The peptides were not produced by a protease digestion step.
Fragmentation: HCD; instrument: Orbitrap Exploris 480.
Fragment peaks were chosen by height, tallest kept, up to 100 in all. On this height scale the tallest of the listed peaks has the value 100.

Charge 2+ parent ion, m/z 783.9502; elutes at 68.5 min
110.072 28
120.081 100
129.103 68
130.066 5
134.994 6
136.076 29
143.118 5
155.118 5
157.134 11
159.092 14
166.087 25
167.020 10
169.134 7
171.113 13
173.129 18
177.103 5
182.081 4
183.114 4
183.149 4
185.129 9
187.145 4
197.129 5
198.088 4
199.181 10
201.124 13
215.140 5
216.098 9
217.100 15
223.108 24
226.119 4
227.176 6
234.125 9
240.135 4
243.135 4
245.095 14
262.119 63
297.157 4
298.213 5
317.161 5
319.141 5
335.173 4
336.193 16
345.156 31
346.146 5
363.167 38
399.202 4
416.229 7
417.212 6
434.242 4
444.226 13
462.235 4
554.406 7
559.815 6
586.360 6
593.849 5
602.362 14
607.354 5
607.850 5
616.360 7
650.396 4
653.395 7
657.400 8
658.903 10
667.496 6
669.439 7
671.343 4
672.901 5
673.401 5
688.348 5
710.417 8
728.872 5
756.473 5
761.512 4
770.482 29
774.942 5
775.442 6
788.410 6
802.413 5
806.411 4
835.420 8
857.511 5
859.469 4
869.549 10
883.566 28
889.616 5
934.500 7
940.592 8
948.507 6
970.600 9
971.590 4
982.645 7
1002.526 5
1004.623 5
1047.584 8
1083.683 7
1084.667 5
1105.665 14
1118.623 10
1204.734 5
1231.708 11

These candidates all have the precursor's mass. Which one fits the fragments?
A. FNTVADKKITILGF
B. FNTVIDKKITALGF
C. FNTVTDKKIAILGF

The answer is C. Compare the matched b and y ions: 15 for A, 13 for B and 19 for C.

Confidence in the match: very high
Peak annotations: {"120.081": "imm F", "143.118": "int(LG-CO)", "157.134": "int(IA-CO)", "166.087": "y1", "171.113": "int(LG)", "173.129": "int(TV-CO)", "183.114": "int(TV-H2O)", "185.129": "int(IA)", "198.088": "int(NT-H2O)", "199.181": "int(IL-CO)", "201.124": "int(TV)", "216.098": "int(NT)", "223.108": "y2", "227.176": "int(IL)", "234.125": "a2", "245.095": "b2-NH3", "262.119": "b2", "298.213": "int(IAI)", "335.173": "a3", "336.193": "y3", "345.156": "b3-H2O", "363.167": "b3", "434.242": "a4", "444.226": "b4-H2O", "462.235": "b4", "559.815": "b10^2+", "607.354": "b11-H2O^2+", "607.850": "b11-NH3^2+", "616.360": "b11^2+", "653.395": "y12^2+", "672.901": "b12^2+", "673.401": "b12^2+ iso1", "710.417": "y13^2+", "774.942": "precursor-H2O^2+", "775.442": "precursor-NH3^2+", "806.411": "b7", "934.500": "b8", "1004.623": "y9", "1047.584": "b9", "1105.665": "y10", "1118.623": "b10", "1204.734": "y11", "1231.708": "b11"}